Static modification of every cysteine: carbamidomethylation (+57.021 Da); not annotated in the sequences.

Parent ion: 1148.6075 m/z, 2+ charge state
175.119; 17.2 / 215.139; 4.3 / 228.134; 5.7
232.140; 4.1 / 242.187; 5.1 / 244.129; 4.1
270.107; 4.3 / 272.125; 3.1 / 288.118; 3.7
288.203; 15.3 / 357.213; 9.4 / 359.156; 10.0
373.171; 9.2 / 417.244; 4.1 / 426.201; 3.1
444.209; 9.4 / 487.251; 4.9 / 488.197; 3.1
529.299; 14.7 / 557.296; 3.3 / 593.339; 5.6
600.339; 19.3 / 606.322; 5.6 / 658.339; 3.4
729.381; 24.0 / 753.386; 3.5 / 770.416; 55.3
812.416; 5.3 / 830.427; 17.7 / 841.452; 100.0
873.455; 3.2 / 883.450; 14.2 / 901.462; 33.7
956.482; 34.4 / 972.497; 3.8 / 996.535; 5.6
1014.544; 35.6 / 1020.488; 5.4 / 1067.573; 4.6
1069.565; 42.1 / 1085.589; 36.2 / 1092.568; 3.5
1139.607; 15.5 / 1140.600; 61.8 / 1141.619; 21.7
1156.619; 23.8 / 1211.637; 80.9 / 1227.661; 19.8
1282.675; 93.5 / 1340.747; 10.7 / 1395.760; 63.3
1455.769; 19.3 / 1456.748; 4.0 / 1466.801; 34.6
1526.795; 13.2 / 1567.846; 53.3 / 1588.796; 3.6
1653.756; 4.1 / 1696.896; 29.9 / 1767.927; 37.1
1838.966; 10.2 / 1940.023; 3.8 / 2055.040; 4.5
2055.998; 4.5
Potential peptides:
1. LKDTAAETALAAALDAPQQELR	confident
Modified residues: none | Precursor mass error: -2.9 ppm | Matched intensity: 92% | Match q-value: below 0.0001 | Source protein: WD domain G-beta repeat/PBS lyase HEAT-like repeat protein (MXAN_0142, Q1DFZ8) | Residues: 1790-1811 | Organism: Myxococcus xanthus | Neutral mass: 2295.200 Da
Fragment assignments:
* 175.119 = y1
* 242.187 = b2
* 244.129 = int KD
* 270.107 = int DTA-H2O
* 272.125 = int AAE
* 288.118 = int DTA
* 288.203 = y2
* 357.213 = b3
* 359.156 = int DTAA
* 373.171 = int TAAE
* 417.244 = y3
* 529.299 = b5
* 600.339 = b6
* 606.322 = y11++
* 729.381 = b7
* 753.386 = y6-NH3
* 770.416 = y6
* 812.416 = b8-H2O
* 830.427 = b8
* 841.452 = y7
* 883.450 = b9-H2O
* 901.462 = b9
* 956.482 = y8
* 996.535 = b10-H2O
* 1014.544 = b10
* 1067.573 = b11-H2O
* 1069.565 = y9
* 1085.589 = b11
* 1139.607 = precursor-H2O++
* 1140.600 = y10
* 1156.619 = b12
* 1211.637 = y11
* 1227.661 = b13
* 1282.675 = y12
* 1340.747 = b14
* 1395.760 = y13
* 1455.769 = b15
* 1466.801 = y14
* 1526.795 = b16
* 1567.846 = y15
* 1696.896 = y16
* 1767.927 = y17
* 1838.966 = y18
* 1940.023 = y19
* 2055.040 = y20

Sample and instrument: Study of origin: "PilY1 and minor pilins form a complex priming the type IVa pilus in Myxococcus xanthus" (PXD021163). Organism of origin: Myxococcus xanthus DK 1622. Digested with trypsin. The measurements were made on Q Exactive.